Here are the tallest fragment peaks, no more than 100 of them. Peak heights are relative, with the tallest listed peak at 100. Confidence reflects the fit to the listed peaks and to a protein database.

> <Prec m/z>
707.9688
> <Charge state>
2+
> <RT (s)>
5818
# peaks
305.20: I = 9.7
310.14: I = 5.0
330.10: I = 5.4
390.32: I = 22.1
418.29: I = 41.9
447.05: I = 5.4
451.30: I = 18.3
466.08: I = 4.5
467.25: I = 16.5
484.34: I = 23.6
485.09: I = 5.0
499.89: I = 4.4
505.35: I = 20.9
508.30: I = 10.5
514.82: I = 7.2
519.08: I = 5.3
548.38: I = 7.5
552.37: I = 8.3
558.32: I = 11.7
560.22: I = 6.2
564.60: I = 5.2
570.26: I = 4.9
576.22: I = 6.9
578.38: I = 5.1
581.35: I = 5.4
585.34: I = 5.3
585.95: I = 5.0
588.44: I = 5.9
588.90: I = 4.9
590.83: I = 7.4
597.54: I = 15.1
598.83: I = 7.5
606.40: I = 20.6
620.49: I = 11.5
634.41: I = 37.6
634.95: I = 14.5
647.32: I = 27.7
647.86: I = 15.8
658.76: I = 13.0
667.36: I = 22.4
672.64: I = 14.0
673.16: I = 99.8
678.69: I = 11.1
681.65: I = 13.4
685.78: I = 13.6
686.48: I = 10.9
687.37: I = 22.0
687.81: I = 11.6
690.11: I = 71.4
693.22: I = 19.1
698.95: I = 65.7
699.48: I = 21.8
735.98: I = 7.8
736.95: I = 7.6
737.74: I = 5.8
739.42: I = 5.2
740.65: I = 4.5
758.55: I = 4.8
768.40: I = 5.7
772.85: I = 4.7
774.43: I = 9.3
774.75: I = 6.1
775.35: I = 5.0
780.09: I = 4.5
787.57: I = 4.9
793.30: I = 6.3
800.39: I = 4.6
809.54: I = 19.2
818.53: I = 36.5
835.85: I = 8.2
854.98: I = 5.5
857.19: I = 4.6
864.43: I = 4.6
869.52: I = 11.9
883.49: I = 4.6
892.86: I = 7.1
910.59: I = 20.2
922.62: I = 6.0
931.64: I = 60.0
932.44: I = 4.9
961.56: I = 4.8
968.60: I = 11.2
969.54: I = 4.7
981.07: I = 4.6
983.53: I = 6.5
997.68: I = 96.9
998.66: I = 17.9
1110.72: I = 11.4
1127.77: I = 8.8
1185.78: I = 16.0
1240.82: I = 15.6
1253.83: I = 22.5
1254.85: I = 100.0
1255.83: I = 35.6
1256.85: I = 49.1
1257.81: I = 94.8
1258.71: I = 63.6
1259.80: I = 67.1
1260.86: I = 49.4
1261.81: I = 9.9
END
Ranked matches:
* [+304.2071]-LSTVILPVLR (0.99)
Molecular formula: C60[13C]7H120N14[15N]2O16; Calculated monoisotopic mass: 1413.9244 Da; Bonds covered: 7 of 9; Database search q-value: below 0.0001; Source protein: Coenzyme F420-dependent N5,N10-methylene tetrahydromethanopterin reductase-related flavin-dependent oxidoreductase (KY5_3997, A0A291QC36); Position in protein: 5-14; Observed mass: 1413.923 Da; Order taken from the database: V4-I5, P7-V8
Fragment assignments: 390.32 a(1), 418.29 b(1), 467.25 y(4)-17, 484.34 y(4), 505.35 b(2), 578.38 a(3), 588.44 b(3)-18, 597.54 y(5), 606.40 b(3), 687.37 b(4)-18, 698.95 precursor-18^2, 809.54 y(7), 818.53 b(5), 910.59 y(8), 931.64 b(6), 997.68 y(9), 998.66 y(9) iso1, 1127.77 b(8), 1240.82 b(9)

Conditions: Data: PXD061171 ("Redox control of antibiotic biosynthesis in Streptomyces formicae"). Sample from Streptomyces formicae. Experimental condition: material: whole-cell biomass; medium: SFM agar; time: 5 days growth. Digested with trypsin. Instrument = Orbitrap Eclipse; fragmentation = CID. Fragment m/z values are accurate only to about 0.5.